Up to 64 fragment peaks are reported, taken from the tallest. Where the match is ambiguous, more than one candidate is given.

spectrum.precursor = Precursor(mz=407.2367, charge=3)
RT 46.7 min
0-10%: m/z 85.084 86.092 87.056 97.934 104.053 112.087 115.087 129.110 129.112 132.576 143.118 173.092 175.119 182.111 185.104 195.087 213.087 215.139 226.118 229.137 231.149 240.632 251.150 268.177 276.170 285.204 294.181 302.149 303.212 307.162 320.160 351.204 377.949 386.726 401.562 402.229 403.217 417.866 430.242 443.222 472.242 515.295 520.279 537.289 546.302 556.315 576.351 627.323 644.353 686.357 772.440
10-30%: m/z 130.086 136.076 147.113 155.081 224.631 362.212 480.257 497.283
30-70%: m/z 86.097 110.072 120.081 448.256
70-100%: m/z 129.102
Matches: {"KRPDFKPGFK": 0.99}
Modifications: none
Theoretical neutral mass: 1218.6873 Da
Precursor mass error: +0.8 ppm
Bonds covered: 8 of 9
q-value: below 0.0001
What each peak is: y1 = 147.11; y2 = 294.18; y3 = 351.20; y4 = 448.26; y4 2+ = 224.63; y5 = 576.35; y6 2+ = 362.21; y9 2+ = 546.30; b2 = 285.20; b4 = 497.28; b5 = 644.35; b6 = 772.44; b6 2+ = 386.73; y1-H2O = 129.10; y1-NH3 = 130.09; y2-H2O = 276.17; y4-H2O = 430.24; b2-NH3 = 268.18; b4-NH3 = 480.26; b4-NH3 2+ = 240.63; b5-NH3 = 627.32; precursor-NH3 3+ = 401.56; int. PG = 155.08; int. PD = 213.09; int. PGF = 302.15; immonium R-NH3 = 112.09; immonium F = 120.08; immonium R = 129.11

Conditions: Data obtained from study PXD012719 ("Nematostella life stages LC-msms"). Sampled organism(s): Nematostella vectensis. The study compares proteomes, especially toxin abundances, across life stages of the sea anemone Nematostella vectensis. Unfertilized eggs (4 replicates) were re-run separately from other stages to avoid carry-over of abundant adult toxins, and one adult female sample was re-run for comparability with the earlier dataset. Digestion: trypsin. For these measurements the instrument was Q Exactive and fragmentation was done by HCD.